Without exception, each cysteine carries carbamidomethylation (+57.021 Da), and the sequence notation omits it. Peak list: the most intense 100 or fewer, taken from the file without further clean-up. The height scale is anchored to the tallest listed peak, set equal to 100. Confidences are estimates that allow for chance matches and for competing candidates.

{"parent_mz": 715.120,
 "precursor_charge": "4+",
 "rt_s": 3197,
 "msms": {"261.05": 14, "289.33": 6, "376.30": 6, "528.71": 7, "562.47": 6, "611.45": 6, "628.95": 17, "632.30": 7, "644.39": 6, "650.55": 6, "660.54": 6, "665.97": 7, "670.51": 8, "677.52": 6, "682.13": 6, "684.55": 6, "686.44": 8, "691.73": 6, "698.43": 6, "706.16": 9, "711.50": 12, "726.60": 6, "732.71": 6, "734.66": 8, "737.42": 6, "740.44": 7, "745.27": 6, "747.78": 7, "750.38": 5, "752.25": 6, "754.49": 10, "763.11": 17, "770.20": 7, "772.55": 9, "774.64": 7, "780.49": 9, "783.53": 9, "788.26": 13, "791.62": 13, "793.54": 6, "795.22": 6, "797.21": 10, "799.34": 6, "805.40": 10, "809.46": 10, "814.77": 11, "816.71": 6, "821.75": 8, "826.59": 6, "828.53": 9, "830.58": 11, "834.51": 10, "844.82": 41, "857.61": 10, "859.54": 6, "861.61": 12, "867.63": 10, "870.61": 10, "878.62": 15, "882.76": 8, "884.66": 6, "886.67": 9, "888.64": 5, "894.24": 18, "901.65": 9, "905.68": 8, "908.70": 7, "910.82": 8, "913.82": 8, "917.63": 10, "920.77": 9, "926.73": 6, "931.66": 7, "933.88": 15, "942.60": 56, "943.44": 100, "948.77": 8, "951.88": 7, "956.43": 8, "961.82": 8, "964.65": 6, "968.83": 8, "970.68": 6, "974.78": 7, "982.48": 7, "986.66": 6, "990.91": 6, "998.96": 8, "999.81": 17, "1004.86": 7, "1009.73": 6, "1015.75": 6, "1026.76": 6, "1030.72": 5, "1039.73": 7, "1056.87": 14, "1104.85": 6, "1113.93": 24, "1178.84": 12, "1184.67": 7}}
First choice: TWNTENDLPVYLARPGTTAQTPRQK
Confidence: very strong, 99%
Mods: none; Chemical formula: C125H197N37O40; Matched intensity: 23%; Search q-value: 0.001; Protein's organism: Pogona vitticeps; Observed mass: 2856.451 Da; Residues whose order the peaks leave open: T1-W2, N3-E5, L12-R14, P15-T18, A19-K25
Assigned peaks:
y17 2+ 942.60
y15 2+ 844.82
y20 2+ 1113.93
y16 2+ 894.24
y14 2+ 763.11
y17 3+ 628.95
y19 2+ 1056.87
y23 3+ 857.61
y7 828.53
y18 2+ 998.96
b5 632.30
y11 1184.67

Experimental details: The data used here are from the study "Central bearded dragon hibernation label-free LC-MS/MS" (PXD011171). Taxon: Pogona vitticeps. Digestion protease: trypsin. For these measurements the instrument was Orbitrap Fusion Lumos. Fragment m/z values are accurate only to about 0.5.